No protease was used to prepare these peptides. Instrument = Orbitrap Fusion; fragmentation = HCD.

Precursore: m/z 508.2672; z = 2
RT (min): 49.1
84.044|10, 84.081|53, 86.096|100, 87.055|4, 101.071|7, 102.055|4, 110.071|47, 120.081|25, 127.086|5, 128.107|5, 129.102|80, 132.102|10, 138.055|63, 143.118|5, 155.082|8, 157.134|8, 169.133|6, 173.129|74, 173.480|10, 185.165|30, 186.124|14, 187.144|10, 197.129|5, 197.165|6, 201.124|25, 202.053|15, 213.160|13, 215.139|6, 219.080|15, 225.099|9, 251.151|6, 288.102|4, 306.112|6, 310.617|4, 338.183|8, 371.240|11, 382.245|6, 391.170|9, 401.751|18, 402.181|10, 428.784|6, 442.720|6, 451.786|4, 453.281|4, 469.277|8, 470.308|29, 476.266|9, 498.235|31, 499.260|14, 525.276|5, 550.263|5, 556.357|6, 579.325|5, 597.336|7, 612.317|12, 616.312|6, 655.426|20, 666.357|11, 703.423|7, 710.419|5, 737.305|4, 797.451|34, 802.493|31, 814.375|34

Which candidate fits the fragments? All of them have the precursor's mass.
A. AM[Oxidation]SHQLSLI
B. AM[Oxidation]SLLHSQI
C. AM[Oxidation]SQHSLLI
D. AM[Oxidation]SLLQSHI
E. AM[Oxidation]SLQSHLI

Which one? E, AM[Oxidation]SLQSHLI. Matched b and y fragment ions: 6 for A, 7 for B, 6 for C, 7 for D and 9 for E.

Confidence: 99%
Assignments: Imm-Q-17 = 84.044 | Imm-L/I = 86.096 | Imm-Q = 101.071 | Imm-H = 110.071 | y1 = 132.102 | b2-64 = 155.082 | b2 = 219.080 | b3-18 = 288.102 | b3 = 306.112 | int. SHL = 338.183 | y3 = 382.245 | b8^2 = 442.720 | y4 = 469.277 | p-64^2 = 476.266 | p-18^2 = 499.260 | y5-18 = 579.325 | y5 = 597.336 | y6 = 710.419 | y7 = 797.451